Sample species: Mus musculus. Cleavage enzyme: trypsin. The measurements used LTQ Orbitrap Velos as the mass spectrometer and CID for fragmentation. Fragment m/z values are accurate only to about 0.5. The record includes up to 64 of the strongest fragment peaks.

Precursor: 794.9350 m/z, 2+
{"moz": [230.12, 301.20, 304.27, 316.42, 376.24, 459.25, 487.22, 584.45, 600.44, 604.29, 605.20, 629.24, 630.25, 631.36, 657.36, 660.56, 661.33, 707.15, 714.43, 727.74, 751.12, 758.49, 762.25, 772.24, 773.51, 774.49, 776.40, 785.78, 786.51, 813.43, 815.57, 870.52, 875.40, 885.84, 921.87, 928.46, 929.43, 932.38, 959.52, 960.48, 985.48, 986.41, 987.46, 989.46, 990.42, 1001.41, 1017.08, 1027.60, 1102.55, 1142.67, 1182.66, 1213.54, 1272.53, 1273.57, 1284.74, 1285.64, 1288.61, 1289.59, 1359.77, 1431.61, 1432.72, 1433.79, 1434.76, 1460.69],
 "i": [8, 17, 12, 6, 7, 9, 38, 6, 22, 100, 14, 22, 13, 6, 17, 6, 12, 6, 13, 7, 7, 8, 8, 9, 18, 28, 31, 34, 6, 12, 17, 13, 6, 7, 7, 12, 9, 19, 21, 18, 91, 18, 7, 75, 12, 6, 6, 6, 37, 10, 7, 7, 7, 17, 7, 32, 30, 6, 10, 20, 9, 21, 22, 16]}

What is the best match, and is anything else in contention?
  [TMT6plex]-AWIGGVGDC[Nethylmaleimide]K[TMT6plex] [0.99]

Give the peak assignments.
{"b1": 301.20, "y1": 376.24, "a2": 459.25, "b2": 487.22, "b3": 600.44, "y2": 604.29, "y2 isotope": 605.20, "b4": 657.36, "b5": 714.43, "y4-H2O": 758.49, "y4": 776.40, "precursor-H2O++": 785.78, "b6": 813.43, "b7": 870.52, "y5": 875.40, "y6": 932.38, "b8": 985.48, "b8 isotope": 986.41, "y7": 989.46, "y7 isotope": 990.42, "y8": 1102.55, "b9": 1213.54, "y9": 1288.61, "y9 isotope": 1289.59}

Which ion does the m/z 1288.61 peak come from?
The annotation at m/z 1288.61 is y9, which stands for the last 9 residues (WIGGVGDCK), charge 1+.

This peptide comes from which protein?
Branched-chain-amino-acid aminotransferase, mitochondrial (Bcat2, O35855), residues 221 to 230 (not unique: other genes encoding it, 1).